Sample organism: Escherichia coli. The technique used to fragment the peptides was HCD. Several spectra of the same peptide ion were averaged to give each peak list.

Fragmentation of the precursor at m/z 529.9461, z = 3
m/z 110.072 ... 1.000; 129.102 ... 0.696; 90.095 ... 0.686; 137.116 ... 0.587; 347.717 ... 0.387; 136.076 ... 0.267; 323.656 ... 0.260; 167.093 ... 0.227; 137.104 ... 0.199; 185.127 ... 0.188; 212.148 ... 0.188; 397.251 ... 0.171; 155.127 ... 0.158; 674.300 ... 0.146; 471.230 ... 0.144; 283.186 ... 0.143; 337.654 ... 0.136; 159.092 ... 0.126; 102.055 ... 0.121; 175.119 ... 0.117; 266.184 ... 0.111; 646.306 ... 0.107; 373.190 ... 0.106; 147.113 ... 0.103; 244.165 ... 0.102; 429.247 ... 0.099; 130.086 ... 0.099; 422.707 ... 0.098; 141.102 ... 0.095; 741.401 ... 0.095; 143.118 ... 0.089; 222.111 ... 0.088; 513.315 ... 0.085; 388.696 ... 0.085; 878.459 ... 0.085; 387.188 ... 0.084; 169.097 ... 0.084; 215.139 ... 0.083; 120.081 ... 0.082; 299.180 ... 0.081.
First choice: GVH(+57.02)EGHVAAE(+57.02)VIAGK
ID confidence: 40%
Alternative assignments: GVHEGH(+57.02)VAAE(+57.02)VIAGK (35%); GVHE(+57.02)GHVAAE(+57.02)VIAGK (10%); something else (15%)
Positional isomers that this scan does not fully resolve.
From protein: Dihydrolipoyl dehydrogenase (lpdA, P0A9P0) | Species: Escherichia coli
Marked peaks (best match): 147.113 y1 +K | 244.165 y5++ | 674.300 b6 | 337.654 b6++ | 387.188 b7++ +V | 422.707 b8++ +A | 130.086 y1-NH3 | 129.102 a2 | 646.306 a6 | 102.055 imm(E) | 110.072 imm(H)